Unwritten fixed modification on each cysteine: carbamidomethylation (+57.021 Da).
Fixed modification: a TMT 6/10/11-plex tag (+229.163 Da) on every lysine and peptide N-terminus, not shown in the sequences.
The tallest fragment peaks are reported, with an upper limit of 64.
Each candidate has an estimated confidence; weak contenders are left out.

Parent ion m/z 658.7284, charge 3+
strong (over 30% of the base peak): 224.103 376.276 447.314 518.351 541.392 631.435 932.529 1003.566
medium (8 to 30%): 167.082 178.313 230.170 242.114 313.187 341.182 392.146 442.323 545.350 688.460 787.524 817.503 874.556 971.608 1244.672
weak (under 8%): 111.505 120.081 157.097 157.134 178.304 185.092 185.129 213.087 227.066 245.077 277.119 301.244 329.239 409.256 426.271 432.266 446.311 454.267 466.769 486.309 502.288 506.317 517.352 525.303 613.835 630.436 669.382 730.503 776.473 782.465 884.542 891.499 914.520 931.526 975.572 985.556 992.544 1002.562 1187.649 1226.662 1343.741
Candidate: VLVFEDAPSGVLAAK 99%
Mods: only the fixed ones | Molecular formula: C86[13C]8H154N18[15N]2O25 | Calculated monoisotopic mass: 1973.1603 Da | Explained intensity: 86% | Bonds covered: 14 of 14 | Precursor neutral mass: 1973.163 Da | Order not fixed by the main ion series: none
Matched peaks: imm F (120.081) | internal-GV (157.097) | internal-LA-CO (157.134) | internal-PS-H2O (167.082) | internal-PS (185.092) | internal-LA (185.129) | internal-PSG-H2O (224.103) | internal-ED-H2O (227.066) | tag ion (230.170) | internal-PSG (242.114) | internal-ED (245.077) | internal-FE (277.119) | a1 (301.244) | b1 (329.239) | internal-PSGV (341.182) | y1 (376.276) | internal-FED (392.146) | b2 (442.323) | y2 (447.314) | internal-PSGVL (454.267) | y8++ (486.309) | y3 (518.351) | internal-PSGVLA (525.303) | b3 (541.392) | y4 (631.435) | b4 (688.460) | y5 (730.503) | y6 (787.524) | b5 (817.503) | y7 (874.556) | b6-H2O (914.520) | b6 (932.529) | y8 (971.608) | a7 (975.572) | b7-H2O (985.556) | b7 (1003.566) | b9 (1187.649) | b10-H2O (1226.662) | b10 (1244.672) | b11 (1343.741)

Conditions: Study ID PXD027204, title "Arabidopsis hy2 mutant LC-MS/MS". Source organism: Arabidopsis thaliana. Conditions of this sample: strain: Col-4; material: seedlings; genotype: wild type; medium: half-strength Murashige and Skoog, 1% sucrose, agar; fraction: 5. The proteins underwent trypsin digestion. Instrument used: Orbitrap Fusion Lumos. Fragmentation used: HCD.